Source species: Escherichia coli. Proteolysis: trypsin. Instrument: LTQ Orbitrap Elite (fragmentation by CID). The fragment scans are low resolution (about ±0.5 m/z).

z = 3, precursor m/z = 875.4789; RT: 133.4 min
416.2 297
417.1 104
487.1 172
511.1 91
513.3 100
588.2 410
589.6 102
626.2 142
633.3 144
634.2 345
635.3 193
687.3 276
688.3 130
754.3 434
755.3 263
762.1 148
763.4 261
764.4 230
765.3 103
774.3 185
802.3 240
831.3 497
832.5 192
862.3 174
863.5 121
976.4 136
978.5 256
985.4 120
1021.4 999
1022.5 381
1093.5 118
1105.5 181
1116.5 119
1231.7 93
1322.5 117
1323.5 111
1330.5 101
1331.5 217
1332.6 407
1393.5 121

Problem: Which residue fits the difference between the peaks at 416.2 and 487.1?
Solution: The separation is 70.9, consistent with alanine (A) at residue mass 71.0.

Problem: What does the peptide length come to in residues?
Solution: 27 residues.

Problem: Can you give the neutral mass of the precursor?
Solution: 2623.415 Da, the result of (m/z minus 1.00728) times 3.

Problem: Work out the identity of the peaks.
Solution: b10+ = 1021.4 | y9+ = 831.3 | b7+ = 754.3 | y6+ = 588.2 | b10+ iso1 = 1022.5 | y4+ = 416.2 | y7+ = 687.3 | b7+ iso1 = 755.3 | y10+ = 978.5 | y17++ = 802.3 | y9+ iso1 = 832.5 | y8+ = 774.3 | b23++ = 1105.5 | y5+ = 487.1 | y13++ = 633.3 | y7+ iso1 = 688.3 | y15+ = 1393.5 | y11+ = 1093.5 | y14+ = 1322.5 | y14+ iso1 = 1323.5 | y4+ iso1 = 417.1 | b5+ = 513.3 | b12+ = 1231.7 | b10++ = 511.1

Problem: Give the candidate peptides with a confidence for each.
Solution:
* KALAEQLPGIPIAGGDDFGSVTAGLAR | 99%

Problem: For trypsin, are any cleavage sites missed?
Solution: The enzyme failed to cut after K1, giving a count of 1.